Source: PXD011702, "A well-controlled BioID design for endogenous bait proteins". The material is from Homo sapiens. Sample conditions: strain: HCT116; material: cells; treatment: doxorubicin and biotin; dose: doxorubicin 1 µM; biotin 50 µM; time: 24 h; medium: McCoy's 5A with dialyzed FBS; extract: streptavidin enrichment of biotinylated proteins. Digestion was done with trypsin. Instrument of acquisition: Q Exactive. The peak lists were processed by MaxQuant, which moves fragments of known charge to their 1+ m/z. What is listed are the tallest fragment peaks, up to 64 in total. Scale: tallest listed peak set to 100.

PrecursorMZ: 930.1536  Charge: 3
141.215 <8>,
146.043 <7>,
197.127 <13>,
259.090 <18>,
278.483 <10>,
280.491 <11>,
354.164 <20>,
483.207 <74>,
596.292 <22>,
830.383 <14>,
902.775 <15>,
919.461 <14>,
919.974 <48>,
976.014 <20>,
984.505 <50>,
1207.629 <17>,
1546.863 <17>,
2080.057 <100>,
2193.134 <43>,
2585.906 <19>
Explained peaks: 197.127 = a2, 259.090 = internal EE, 354.164 = b3, 483.207 = b4, 596.292 = b5, 919.461 = y17++, 976.014 = y18++, 984.505 = y10, 2080.057 = y19, 2193.134 = y20
Top hit: (pyro)-QIEELLELLM(ox)TEILHPSSQAPNGVK, probability 0.90
PTMs: cyclisation to pyroglutamate on the N-terminus and oxidation on M10 | Precursor error: +0.9 ppm | Matched intensity: 69% | Neutral mass: 2787.439 Da | Order not shown by the fragments: Q1-E3, L9-H15, P16-K25